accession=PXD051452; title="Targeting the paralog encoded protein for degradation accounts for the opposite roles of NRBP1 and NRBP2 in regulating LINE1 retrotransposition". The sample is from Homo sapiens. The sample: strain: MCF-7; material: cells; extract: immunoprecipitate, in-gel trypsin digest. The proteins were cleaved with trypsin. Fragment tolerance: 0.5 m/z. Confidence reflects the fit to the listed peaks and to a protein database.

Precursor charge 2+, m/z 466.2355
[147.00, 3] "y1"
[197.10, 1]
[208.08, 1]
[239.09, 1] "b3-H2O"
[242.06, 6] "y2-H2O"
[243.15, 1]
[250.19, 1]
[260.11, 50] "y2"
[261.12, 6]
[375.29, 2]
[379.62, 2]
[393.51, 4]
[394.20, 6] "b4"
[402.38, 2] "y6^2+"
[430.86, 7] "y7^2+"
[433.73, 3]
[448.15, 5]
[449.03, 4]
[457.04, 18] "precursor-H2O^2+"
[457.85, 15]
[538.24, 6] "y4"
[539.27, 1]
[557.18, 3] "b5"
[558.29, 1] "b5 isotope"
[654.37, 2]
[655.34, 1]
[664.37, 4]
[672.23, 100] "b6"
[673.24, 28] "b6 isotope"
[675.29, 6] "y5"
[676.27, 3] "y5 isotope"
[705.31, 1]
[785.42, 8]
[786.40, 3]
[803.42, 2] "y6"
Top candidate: AGQHYDLK (99%)
Formula: C41H62N12O13
Explained intensity: 78%
Bonds covered: 7 of 7
Taxon: Homo sapiens
Order not fixed by the main ion series: none